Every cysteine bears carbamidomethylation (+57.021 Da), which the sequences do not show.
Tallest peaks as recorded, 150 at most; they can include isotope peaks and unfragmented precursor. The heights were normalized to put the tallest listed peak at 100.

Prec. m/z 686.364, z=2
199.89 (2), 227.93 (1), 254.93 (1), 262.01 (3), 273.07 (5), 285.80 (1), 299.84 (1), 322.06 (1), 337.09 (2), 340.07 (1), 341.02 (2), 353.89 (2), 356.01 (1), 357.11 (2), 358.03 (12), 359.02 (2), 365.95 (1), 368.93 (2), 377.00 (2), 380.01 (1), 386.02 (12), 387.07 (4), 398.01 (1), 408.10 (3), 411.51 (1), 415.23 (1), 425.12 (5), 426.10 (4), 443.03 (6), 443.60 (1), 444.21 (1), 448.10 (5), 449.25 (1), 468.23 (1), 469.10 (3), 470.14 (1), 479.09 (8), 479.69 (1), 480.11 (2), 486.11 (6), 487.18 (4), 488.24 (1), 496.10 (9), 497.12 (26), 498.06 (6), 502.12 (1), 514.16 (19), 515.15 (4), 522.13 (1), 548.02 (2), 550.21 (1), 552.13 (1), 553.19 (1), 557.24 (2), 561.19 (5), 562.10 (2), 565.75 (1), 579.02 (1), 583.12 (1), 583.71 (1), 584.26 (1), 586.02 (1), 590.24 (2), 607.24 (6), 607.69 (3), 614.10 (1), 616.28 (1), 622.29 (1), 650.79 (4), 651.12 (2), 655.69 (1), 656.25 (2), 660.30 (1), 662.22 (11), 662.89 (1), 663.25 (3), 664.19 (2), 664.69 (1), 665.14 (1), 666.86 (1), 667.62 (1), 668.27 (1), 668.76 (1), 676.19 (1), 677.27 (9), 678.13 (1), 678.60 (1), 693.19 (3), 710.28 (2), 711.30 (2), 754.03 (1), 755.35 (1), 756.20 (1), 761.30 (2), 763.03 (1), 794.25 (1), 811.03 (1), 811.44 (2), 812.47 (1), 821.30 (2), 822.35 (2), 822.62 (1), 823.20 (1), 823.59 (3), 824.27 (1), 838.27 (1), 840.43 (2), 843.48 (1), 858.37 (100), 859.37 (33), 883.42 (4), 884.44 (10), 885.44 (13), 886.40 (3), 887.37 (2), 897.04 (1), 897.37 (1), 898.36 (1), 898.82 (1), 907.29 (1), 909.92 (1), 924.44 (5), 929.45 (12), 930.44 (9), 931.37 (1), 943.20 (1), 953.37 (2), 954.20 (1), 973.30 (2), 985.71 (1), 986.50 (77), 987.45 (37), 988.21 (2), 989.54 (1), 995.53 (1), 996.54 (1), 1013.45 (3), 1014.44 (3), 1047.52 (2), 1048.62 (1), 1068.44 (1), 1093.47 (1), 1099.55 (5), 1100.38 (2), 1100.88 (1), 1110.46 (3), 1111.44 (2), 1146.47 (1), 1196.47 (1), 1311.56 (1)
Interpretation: ASNIGAPVTLADSR - near certain
Mods: none; Formula: C57H98N18O21; Explained intensity: 69%; Observed mass: 1370.713 Da
Marked peaks:
y2	262.01
b3	273.07
a4	358.03
y3	377.00
b4	386.02
b4 13C	387.07
b5-H2O	425.12
b5	443.03
y4	448.10
y4 13C	449.25
a6	486.11
b6-H2O	496.10
b6-NH3	497.12
b6-NH3 13C	498.06
b6	514.16
b6 13C	515.15
y5	561.19
y5 13C	562.10
y12++	607.24
y13++	650.79
y6	662.22
prec-H2O++	677.27
b8-NH3	693.19
y7	761.30
b9	811.44
b9 13C	812.47
y8	858.37
y8 13C	859.37
b10	924.44
y9	929.45
y9 13C	930.44
y10	986.50
y10 13C	987.45
y11	1099.55
y11 13C	1100.38
b12	1110.46

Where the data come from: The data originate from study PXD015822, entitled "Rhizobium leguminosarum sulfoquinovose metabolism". The origin of the sample is Rhizobium cf. leguminosarum. The sample: material: whole cell lysate; treatment: sulfoquinovose. Proteins were subjected to digestion with trypsin. Tandem mass spectra were obtained on LTQ Orbitrap Elite by means of CID fragmentation. Low-resolution MS/MS; allow 0.5 m/z on fragment masses.